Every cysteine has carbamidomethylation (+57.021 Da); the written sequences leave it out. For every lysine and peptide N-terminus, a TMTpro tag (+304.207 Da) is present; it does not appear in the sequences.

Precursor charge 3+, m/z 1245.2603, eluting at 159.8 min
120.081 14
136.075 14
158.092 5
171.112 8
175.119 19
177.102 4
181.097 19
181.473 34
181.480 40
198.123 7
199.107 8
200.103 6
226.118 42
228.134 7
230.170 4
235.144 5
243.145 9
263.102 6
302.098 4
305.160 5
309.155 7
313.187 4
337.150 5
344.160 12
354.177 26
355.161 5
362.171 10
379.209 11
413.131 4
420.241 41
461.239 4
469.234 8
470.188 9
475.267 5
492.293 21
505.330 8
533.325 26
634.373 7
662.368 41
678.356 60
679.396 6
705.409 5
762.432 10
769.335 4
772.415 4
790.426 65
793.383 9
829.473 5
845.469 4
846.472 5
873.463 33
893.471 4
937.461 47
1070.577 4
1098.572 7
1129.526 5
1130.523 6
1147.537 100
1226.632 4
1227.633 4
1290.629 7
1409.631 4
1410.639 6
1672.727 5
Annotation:
175.119 y_1 +R
379.209 y_3 +GF
492.293 y_4 +L
678.356 y_6 +GE
793.383 y_7 +D
1147.537 y_10 +PQE
1409.631 y_12 +FD
420.241 b_1 +D
533.325 b_2 +I
662.368 b_3 +E
790.426 b_4 +Q
937.461 b_5 +M[Oxidation]
1290.629 b_8 +PQQ
158.092 y_1-NH3
305.160 y_2-NH3
475.267 y_4-NH3
1129.526 y_10-H2O
772.415 b_4-H2O
873.463 b_5-CH4SO
1098.572 b_7-CH4SO
1226.632 b_8-CH4SO
505.330 a_2
634.373 a_3
762.432 a_4
171.112 internal-LG
181.097 internal-PT-H2O
198.123 internal-PQ-CO
199.107 internal-PT
200.103 internal-QA
226.118 internal-PQ
228.134 internal-VQ
263.102 internal-FD
302.098 internal-EDG
313.187 internal-QAL
337.150 internal-PQE-H2O
344.160 internal-PTY-H2O
354.177 internal-PQQ
355.161 internal-PQE
362.171 internal-PTY
461.239 internal-PTYV
470.188 internal-DPQE
120.081 immonium F
136.075 immonium Y
1130.523 y_10-H2O isotope
1227.633 b_8-CH4SO isotope
1410.639 y_12 isotope
Top candidate: DIEQM[Oxidation]PQQPTYVQALFDFDPQEDGELGFR
Assignment confidence: 90%
Alternative assignments: none
Modifications: oxidation on M5
Elemental formula: C160[13C]7H246N38[15N]2O55S
Calculated monoisotopic mass: 3732.7578 Da
Precursor error: +0.3 ppm
Explained intensity: 83%
Bonds covered: 13 of 28
Measured neutral mass: 3732.759 Da
Stretches of unproven order: P6-Q8, P9-D17, F18-D19, P20-E22, G24-E25, G27-F28

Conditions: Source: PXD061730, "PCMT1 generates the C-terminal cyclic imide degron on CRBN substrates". Species listed for the study: Homo sapiens and Mus musculus. Sample conditions: run type: fraction series; material: hippocampus; tmt channels: wild type and Crbn knockout mice (4 each); fraction: 4. The digesting enzyme was trypsin. The fragmentation method was HCD, and the measurements were made on Orbitrap Eclipse.